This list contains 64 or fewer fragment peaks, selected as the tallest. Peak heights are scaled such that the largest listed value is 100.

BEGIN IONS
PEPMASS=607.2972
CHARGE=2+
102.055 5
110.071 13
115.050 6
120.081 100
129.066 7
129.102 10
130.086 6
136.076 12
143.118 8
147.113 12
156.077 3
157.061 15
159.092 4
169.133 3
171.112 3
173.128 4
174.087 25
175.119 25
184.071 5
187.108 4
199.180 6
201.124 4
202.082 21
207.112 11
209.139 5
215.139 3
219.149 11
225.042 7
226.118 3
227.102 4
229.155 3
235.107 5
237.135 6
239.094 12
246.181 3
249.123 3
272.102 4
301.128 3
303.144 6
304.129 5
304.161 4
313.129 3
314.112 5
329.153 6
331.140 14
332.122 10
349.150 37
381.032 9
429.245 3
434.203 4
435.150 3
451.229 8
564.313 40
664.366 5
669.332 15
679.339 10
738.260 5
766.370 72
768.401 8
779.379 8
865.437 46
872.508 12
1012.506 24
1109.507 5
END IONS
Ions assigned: y1 +R (175.119) | y2 +E (304.161) | y3 +F (451.229) | y4 +I (564.313) | y5 +D (679.339) | y6 +S (766.370) | y7 +V (865.437) | y8 +F (1012.506) | b2 +NS (202.082) | b3 +F (349.150) | y3-NH3 (434.203) | b2-H2O (184.071) | b3-H2O (331.140) | b3-NH3 (332.122) | a2 (174.087) | internal VS (187.108) | internal SF-CO (207.112) | internal SF (235.107) | Imm-E (102.055) | Imm-F (120.081)
Top candidate: NSFVSDIFER 0.99
Chemical formula: C54H80N14O18
Calculated monoisotopic mass: 1212.5775 Da
Error: +1.9 ppm
Bond coverage: 8 of 9
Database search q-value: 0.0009
Neutral mass: 1212.580 Da
Order not shown by the fragments: N1-S2

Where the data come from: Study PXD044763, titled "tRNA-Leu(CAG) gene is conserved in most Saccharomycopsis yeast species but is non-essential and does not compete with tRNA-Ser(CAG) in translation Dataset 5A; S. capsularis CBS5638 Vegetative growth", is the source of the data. This one is from Saccharomycopsis capsularis. Recorded for this sample: strain: CBS5638; material: cells; time: 3 days (vegetative growth); medium: YPD agar. The sample was digested using trypsin. The mass spectrometer was Q Exactive. Note that fragments of known charge are reported as if singly charged.